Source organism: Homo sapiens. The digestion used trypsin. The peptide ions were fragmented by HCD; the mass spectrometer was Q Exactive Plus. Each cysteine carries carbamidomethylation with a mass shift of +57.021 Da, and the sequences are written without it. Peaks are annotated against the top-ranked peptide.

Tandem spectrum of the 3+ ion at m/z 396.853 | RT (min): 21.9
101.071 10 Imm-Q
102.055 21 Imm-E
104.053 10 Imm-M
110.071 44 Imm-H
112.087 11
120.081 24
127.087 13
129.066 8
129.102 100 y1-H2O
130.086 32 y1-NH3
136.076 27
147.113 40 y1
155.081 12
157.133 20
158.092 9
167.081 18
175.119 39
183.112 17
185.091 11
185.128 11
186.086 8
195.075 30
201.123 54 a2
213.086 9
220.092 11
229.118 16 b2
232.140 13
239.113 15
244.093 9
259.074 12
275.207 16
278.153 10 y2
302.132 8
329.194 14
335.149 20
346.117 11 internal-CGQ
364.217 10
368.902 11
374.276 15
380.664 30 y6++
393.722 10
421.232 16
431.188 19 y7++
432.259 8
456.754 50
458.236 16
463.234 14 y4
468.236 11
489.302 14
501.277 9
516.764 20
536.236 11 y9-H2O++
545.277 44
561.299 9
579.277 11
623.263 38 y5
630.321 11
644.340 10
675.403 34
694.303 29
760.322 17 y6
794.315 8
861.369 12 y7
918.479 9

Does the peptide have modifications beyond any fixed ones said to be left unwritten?
No, there is none to report.

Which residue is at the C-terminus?
Lysine [K].

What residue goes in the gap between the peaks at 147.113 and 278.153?
The gap amounts to 131.040; the matching residue is methionine (M) at residue mass 131.040.

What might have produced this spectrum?
#1 VEVTHCGQMK [90%]